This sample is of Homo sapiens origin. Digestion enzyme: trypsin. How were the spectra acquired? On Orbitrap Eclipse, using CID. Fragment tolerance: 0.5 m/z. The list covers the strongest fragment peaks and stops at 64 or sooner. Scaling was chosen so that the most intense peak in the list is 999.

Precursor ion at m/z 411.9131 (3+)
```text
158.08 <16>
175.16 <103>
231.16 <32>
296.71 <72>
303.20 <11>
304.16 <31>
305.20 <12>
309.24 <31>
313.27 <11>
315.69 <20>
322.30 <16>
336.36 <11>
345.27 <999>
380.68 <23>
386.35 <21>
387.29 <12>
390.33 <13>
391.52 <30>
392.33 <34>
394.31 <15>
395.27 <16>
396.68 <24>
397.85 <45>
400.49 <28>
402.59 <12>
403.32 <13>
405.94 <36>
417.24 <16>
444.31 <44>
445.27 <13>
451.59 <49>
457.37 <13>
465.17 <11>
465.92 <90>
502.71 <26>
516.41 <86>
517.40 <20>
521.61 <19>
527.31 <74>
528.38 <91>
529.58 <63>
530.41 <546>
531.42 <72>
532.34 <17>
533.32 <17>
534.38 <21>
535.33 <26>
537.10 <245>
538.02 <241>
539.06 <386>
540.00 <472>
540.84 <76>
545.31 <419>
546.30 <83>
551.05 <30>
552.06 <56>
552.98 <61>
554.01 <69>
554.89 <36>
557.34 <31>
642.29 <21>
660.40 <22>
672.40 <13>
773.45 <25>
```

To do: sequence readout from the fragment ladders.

A neutral mass of 1232.717 Da follows from the precursor at m/z 411.9131 with charge 3+.

y ions in order from the C-terminus, measured from water plus a proton (19.018):
y1 175.16: +156.14 = R
y2 304.16: +129.00 = E
y4 545.31: +241.15 = a gap that may be L/I + Q (this step gives no order)
y5 660.40: +115.09 = D
y6 773.45: +113.05 = L/I
Final y -> MH+: 460.27 = R with the terminal +304.21

From these steps alone: [+304.2071]-RLD<241.15>ER. I and L are not distinguished.

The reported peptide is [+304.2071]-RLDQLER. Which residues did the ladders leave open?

Gap 241.15 -> QL (241.143)
Its calculated mass is 1232.716 Da, and the precursor gives 1232.717.

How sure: confident, 99%
Fragment ions: 175.16 [y1], 304.16 [y2], 345.27 [b3(2+)], 465.92 [b5(2+)], 528.38 [y4-17], 530.41 [b6(2+)], 545.31 [y4], 546.30 [y4 iso1], 557.34 [b2-17], 660.40 [y5], 773.45 [y6]